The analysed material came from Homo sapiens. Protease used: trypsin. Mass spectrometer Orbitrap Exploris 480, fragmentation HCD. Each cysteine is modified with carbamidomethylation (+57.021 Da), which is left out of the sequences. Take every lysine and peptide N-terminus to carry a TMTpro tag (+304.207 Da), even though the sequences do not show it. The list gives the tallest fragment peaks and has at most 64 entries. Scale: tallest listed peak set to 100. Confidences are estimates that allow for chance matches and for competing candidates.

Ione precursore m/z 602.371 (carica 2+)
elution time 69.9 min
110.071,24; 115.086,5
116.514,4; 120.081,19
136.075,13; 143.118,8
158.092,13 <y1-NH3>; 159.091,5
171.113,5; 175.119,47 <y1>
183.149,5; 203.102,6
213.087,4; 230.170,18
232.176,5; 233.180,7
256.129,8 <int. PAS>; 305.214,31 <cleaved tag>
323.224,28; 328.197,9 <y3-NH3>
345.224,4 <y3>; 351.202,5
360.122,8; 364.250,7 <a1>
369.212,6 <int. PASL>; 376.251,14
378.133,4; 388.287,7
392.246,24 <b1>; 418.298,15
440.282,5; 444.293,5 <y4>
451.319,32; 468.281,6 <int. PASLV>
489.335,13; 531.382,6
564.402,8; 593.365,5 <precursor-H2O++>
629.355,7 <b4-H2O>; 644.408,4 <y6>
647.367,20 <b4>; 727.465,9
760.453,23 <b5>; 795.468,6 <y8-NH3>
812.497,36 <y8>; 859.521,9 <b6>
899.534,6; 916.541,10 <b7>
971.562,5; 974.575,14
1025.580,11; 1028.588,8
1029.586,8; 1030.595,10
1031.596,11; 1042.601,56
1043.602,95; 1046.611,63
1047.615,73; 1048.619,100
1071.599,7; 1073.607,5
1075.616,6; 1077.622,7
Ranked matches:
- SPASLVGLR - almost certain
Modified residues: only the fixed ones
Theoretical neutral mass: 1202.7308 Da
From protein: Syntenin-1 (SDCBP, O00560)
Position in protein: 145-153
Species: Homo sapiens